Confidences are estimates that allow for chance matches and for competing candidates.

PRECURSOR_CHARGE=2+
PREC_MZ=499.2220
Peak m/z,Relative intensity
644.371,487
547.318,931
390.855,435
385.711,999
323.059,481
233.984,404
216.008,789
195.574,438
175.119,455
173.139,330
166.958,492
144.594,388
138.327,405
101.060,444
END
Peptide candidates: unassigned

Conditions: Species sampled: Homo sapiens. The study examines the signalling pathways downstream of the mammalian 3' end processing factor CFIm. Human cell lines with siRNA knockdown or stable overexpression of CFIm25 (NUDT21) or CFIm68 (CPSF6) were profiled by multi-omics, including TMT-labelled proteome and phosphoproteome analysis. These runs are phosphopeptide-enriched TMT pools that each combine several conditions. Experimental condition: material: cultured cells (cell line). The experiment used Q Exactive HF as its mass spectrometer.